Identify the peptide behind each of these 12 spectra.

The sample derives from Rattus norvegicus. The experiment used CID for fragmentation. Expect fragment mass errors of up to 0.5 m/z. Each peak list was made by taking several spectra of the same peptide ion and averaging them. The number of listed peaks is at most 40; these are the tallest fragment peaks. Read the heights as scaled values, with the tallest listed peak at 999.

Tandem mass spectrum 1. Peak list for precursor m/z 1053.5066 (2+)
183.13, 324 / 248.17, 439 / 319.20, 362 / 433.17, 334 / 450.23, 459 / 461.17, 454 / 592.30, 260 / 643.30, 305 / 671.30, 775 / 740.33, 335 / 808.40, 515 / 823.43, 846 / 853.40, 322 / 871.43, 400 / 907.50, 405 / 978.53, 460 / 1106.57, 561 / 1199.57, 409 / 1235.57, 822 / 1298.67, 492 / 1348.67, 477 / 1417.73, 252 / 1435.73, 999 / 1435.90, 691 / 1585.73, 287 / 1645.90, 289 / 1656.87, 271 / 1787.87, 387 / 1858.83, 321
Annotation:
248.17  y2
319.20  y3
450.23  y4
461.17  b4
592.30  y6
643.30  a6
671.30  b6
740.33  b7-H2O
808.40  y8
823.43  y16^2+
853.40  b8-H2O
871.43  b8
907.50  y9
978.53  y10
1106.57  y11
1199.57  b11
1235.57  y12
1298.67  b12
1348.67  y13
1417.73  y14-H2O
1435.73  y14
1585.73  b15
1645.90  y16
1656.87  b16
1787.87  b17
1858.83  b18
Proposed peptide: Q[Gln->pyro-Glu]DSFPISLEQAVTDAAMATK
Confidence: very strong
Formula: C91H144N22O33S | Intensity explained: 90% | Order not fixed by the main ion series: Q1-F4, P5-I6, T13-D14, T19-K20

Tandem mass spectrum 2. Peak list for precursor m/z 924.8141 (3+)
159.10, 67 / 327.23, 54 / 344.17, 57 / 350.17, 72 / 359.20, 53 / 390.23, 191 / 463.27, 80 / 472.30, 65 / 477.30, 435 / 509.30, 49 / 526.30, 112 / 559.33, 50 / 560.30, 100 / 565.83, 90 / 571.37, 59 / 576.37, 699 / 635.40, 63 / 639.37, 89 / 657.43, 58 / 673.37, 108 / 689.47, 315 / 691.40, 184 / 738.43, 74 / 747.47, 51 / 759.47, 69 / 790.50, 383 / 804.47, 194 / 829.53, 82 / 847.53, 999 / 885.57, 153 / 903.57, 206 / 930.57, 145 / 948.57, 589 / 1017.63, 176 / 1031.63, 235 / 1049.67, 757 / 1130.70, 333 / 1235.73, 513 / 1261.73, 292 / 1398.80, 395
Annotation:
159.10  imm. W
390.23  y3
463.27  b4
477.30  y4
509.30  b9^2+
559.33  y5-NH3
560.30  b5-H2O
565.83  b10^2+
576.37  y5
673.37  b6-H2O
689.47  y6
691.40  b6
747.47  y13-H2O^2+
790.50  y7
804.47  b7
829.53  y8-H2O
847.53  y8
885.57  b8-H2O
903.57  b8
930.57  y9-H2O
948.57  y9
1017.63  b9
1031.63  y10-H2O
1049.67  y10
1130.70  b10
1235.73  y11
1261.73  b11
1398.80  y12
Proposed peptide: FSLDDLLVNIMIYWTTGTIVSSQR
Confidence: very strong
Formula: C126H198N30O38S | Intensity explained: 91% | Order not fixed by the main ion series: F1-D4, D5-L6, S22-R24

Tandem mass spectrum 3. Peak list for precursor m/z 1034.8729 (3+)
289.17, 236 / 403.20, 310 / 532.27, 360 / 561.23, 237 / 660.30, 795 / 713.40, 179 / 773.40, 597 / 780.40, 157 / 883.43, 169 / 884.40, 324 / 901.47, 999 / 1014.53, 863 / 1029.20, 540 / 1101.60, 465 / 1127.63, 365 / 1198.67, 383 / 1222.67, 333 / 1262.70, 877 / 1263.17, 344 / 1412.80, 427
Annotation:
289.17  y2
403.20  y3
532.27  y4
561.23  b6-H2O
660.30  y5
773.40  y6
780.40  b15-H2O^2+
883.43  y7-H2O
884.40  y7-NH3
901.47  y7
1014.53  y8
1029.20  prec-H2O^3+
1101.60  b21^2+
1127.63  y9
1198.67  y10
1262.70  y22^2+
1412.80  y12
Proposed peptide: GYGIGMPLGSPFRDEITLAILQLQENNR
Confidence: strong
Formula: C137H220N38O42S | Intensity explained: 90% | Order not fixed by the main ion series: G1-M6, P7-I16, T17-L18, N27-R28

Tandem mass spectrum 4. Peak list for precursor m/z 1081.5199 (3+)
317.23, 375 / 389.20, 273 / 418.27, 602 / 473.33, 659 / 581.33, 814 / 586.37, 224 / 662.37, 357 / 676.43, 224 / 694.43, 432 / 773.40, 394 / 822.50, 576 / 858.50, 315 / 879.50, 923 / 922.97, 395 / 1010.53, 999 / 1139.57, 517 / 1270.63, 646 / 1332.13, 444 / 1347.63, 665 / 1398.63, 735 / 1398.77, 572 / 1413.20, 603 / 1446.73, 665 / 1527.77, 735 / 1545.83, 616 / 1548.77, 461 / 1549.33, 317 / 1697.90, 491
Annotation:
317.23  y3
418.27  y4
581.33  y5
662.37  b6
676.43  y6-H2O
694.43  y6
822.50  y7
858.50  b16^2+
879.50  y8
922.97  b17^2+
1010.53  y9
1139.57  y10
1270.63  y11
1347.63  b12
1398.63  y13
1413.20  b26^2+
1446.73  b13
1527.77  y14
1545.83  b14
1548.77  b29^2+
1697.90  y16
Proposed peptide: CCVQDLSDQLLEVVGLEGAMEMGQIYTGLK
Confidence: very strong
Formula: C138H228N34O47S4 | Intensity explained: 81% | Order not fixed by the main ion series: C1-L6, S7-E12, G15-L16, G18-A19, G28-L29

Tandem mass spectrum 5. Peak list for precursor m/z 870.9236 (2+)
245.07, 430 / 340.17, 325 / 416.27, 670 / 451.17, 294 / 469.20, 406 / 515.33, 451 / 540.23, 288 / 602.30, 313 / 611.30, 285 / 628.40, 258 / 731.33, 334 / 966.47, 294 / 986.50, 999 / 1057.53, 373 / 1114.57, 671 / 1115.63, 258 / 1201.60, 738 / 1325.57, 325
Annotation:
340.17  b3
416.27  y3
451.17  b4-H2O
469.20  b4
515.33  y4
540.23  b5
611.30  y5-NH3
628.40  y5
966.47  b10-H2O
986.50  y8
1057.53  y9
1114.57  y10
1115.63  y10 iso1
1201.60  y11
1325.57  b13
Proposed peptide: Q[Gln->pyro-Glu]LDEASGANDEIVQLR
Confidence: very strong
Formula: C72H117N21O29 | Intensity explained: 86% | Order not fixed by the main ion series: Q1-D3, N9-E11, Q14-R16

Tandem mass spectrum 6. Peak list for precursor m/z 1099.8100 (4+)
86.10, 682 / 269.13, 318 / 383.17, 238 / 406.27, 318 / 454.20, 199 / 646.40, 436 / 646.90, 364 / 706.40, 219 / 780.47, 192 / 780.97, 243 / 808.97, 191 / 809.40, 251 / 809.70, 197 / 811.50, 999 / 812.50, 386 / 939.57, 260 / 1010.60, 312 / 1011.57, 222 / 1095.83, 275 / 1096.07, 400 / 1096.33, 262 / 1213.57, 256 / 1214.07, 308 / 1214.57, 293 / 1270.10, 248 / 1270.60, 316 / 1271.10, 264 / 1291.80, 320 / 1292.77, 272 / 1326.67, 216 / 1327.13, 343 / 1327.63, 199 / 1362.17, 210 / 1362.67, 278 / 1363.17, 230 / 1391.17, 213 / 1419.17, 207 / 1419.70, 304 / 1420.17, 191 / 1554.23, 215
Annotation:
86.10  imm. L/I
406.27  y7^2+
646.40  y12^2+
706.40  b7
780.47  y15^2+
808.97  y16^2+
811.50  y7
812.50  y7 iso1
939.57  y8
1010.60  y9
1011.57  y9 iso1
1213.57  b21^2+
1270.10  b22^2+
1291.80  y12
1292.77  y12 iso1
1326.67  b23^2+
1362.17  b24^2+
1419.17  b26^2+
Proposed peptide: GAEVHLVPWNHDFTQMDYDGLLIAGGPGNPALAQPLIQNVK
Confidence: strong
Formula: C199H303N53O58S | Intensity explained: 50% | Order not fixed by the main ion series: G1-V7, P8-L21, P27-N29, P30-L32, P35-K41

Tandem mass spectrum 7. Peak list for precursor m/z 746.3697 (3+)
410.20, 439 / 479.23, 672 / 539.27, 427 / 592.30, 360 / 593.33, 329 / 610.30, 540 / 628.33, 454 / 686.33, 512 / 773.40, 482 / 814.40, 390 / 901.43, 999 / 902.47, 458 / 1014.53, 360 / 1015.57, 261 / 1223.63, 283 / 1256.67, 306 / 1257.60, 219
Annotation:
410.20  b4
479.23  b5-H2O
539.27  y4
592.30  b6-H2O
610.30  b6
686.33  y5
773.40  y6
814.40  y14^2+
901.43  y7
902.47  y7 iso1
1014.53  y8
1015.57  y8 iso1
1223.63  b12
1256.67  y10
1257.60  y10 iso1
Proposed peptide: Q[Gln->pyro-Glu]LANSLSGVQNQLQSFNSYR
Confidence: strong
Formula: C96H149N29O33 | Intensity explained: 90% | Order not fixed by the main ion series: Q1-N4, S5-L6, S7-Q10, N11-Q12, N17-R20

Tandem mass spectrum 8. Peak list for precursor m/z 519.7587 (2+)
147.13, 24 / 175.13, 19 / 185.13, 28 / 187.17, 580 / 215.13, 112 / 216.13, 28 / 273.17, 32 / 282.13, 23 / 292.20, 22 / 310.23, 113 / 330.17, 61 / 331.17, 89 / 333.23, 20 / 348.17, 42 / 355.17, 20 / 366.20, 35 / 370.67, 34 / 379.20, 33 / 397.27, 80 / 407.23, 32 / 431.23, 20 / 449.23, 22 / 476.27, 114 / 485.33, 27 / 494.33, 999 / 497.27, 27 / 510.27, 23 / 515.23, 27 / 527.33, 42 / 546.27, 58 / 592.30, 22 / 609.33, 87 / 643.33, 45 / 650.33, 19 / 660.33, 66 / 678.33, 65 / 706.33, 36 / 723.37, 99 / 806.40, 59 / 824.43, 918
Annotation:
147.13  y1
187.17  a2
215.13  b2
292.20  y2-H2O
310.23  y2
379.20  y3-H2O
397.27  y3
476.27  y4-H2O
494.33  y4
527.33  b5-H2O
592.30  y5-NH3
609.33  y5
706.33  y6-NH3
723.37  y6
806.40  y7-H2O
824.43  y7
Proposed peptide: TITNDPSYK
Confidence: very strong
Formula: C45H71N11O17 | Intensity explained: 79% | Order not fixed by the main ion series: T1-I2

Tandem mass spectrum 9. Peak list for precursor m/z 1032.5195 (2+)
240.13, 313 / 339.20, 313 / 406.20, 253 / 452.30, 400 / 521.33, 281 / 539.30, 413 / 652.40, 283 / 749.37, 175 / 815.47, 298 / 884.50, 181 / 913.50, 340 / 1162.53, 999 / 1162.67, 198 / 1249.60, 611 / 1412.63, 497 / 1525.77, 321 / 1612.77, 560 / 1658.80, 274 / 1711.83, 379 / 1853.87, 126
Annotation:
406.20  y3
452.30  b5
521.33  b6-H2O
539.30  b6
652.40  b7
815.47  b8
884.50  b9-H2O
1162.53  y10
1249.60  y11
1412.63  y12
1525.77  y13
1612.77  y14
1658.80  b16
1711.83  y15
1853.87  y17
Proposed peptide: LPAAVSLYSPTDEQSVMQK
Confidence: strong
Formula: C90H146N22O31S | Intensity explained: 81% | Order not fixed by the main ion series: L1-P2, P10-V16, M17-K19

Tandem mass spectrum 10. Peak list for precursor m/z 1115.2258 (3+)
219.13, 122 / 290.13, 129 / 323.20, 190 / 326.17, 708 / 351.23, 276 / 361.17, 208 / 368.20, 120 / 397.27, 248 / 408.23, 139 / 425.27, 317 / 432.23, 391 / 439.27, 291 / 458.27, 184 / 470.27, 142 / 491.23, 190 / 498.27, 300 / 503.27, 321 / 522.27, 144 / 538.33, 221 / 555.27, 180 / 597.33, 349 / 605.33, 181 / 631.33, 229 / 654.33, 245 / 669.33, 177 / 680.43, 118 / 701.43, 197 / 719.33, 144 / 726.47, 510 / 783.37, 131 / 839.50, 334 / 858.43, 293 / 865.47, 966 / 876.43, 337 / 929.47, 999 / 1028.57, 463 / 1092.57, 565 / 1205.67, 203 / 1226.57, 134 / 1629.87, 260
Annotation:
290.13  b3
361.17  b4
432.23  b5
503.27  b6
522.27  y4
631.33  b7
669.33  y5
876.43  b10
929.47  y7
1092.57  y8
1205.67  y9
1226.57  b14
1629.87  y13
Proposed peptide: AAM[Oxidation]AAAQSGTPGPVFVELPLDVLYPYFM[Oxidation]VEK
Confidence: strong
Formula: C155H235N33O45S2 | Intensity explained: 35% | Order not fixed by the main ion series: A1-M3, S8-T10, P11-V14, F15-L18, P19-V22, P25-Y26, M28-K31

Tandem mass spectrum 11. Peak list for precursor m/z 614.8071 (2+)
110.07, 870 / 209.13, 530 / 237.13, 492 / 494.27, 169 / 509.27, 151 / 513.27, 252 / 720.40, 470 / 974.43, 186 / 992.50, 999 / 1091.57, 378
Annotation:
209.13  a2
237.13  b2
494.27  y4
509.27  b5
720.40  y6
974.43  y9-H2O
992.50  y9
1091.57  y10
Proposed peptide: HVSNAPEFATR
Confidence: strong
Formula: C53H81N17O17 | Intensity explained: 75% | Order not fixed by the main ion series: S3-A5, P6-E7, F8-R11

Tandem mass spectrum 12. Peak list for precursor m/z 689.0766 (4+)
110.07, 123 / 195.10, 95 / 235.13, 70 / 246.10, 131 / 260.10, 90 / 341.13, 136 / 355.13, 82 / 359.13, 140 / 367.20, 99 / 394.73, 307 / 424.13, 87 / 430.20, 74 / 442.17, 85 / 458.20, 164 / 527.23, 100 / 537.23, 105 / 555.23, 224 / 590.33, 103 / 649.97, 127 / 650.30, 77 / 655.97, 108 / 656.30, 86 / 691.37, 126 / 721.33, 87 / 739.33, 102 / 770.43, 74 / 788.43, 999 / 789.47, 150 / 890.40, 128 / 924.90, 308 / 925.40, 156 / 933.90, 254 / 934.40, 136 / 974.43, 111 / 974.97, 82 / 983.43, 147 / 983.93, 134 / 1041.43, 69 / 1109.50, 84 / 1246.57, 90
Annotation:
110.07  imm. H
195.10  b2
355.13  b3
394.73  y7^2+
424.13  b4-H2O
430.20  y4
442.17  b4
527.23  a5
537.23  b5-H2O
555.23  b5
590.33  y5
650.30  b18-H2O^3+
655.97  b18^3+
691.37  y6
721.33  b7-H2O
739.33  b7
770.43  y7-H2O
788.43  y7
789.47  y7 iso1
890.40  b16^2+
924.90  b17-H2O^2+
933.90  b17^2+
974.43  y9 or b18-H2O^2+
983.43  b18^2+
1109.50  b10
1246.57  b11
Proposed peptide: HGC[Carbamidomethyl]SLPSPLC[Carbamidomethyl]HPSYADSVPTC[Carbamidomethyl]VIAK
Confidence: very strong
Formula: C118H185N33O37S3 | Intensity explained: 72% | Order not fixed by the main ion series: H1-G2, P6-S7, P8-C10, P12-D16, V22-K25